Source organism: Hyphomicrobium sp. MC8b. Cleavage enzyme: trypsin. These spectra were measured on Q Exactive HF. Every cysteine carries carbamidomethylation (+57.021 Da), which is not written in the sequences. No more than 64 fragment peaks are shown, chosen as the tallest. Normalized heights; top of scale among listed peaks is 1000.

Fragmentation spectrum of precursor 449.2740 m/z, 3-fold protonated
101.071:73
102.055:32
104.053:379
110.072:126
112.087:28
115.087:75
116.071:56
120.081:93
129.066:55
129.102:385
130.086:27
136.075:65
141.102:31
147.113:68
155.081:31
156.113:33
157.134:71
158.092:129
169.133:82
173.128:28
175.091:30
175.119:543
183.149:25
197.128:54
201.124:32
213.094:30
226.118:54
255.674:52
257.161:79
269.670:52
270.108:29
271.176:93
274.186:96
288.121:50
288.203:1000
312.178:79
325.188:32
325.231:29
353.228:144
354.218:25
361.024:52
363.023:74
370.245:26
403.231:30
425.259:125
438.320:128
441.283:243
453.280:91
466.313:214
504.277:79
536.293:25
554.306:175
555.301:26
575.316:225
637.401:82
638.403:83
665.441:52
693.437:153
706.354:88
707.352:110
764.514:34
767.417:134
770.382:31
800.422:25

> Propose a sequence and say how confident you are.
  RPVILGGVELHR	99%

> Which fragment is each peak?
102.055	imm(E)
110.072	imm(H)
112.087	imm(R-NH3)
158.092	y1-NH3+
175.119	y1+
312.178	y2+
325.231	a3+
353.228	b3+
425.259	y3+
438.320	a4+
466.313	b4+
536.293	y4-H2O+
554.306	y4+
665.441	a7+
693.437	b7+
767.417	y7+

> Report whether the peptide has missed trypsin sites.
None.

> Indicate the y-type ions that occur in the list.
y1, y2, y3, y4 and y7.